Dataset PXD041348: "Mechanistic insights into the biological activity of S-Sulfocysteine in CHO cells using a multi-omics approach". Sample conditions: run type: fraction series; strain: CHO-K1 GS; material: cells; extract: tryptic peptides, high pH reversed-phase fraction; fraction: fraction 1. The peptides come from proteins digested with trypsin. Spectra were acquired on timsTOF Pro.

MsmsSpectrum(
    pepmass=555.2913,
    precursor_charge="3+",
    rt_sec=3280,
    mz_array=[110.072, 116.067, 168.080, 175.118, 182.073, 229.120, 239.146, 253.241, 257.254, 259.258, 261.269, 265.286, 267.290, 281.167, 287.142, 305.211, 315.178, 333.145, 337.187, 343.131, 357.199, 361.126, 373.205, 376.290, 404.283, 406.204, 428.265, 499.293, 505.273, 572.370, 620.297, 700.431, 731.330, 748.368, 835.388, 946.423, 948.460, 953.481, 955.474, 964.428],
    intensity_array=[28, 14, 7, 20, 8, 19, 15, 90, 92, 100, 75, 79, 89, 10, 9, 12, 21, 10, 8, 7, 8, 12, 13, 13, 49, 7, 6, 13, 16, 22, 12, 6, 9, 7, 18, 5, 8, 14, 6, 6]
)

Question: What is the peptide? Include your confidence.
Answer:
1) (+304.21)-VPAQESQDVSGSR: near certain

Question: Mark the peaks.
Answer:
175.118 → y1
305.211 → cleaved tag
376.290 → a1
404.283 → b1
406.204 → y4
505.273 → y5
572.370 → b3
620.297 → y6
700.431 → b4
731.330 → y7-NH3
748.368 → y7
835.388 → y8
946.423 → y9-H2O
964.428 → y9

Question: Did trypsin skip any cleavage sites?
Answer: None.

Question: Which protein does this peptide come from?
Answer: Cyclin-dependent kinase inhibitor 1B (CDKN1B, Q60439), residues 101 to 113; the same sequence is also encoded elsewhere (other genes: 1).

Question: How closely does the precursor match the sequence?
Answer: The mass error is +1.4 ppm, as the calculated m/z is 555.2905.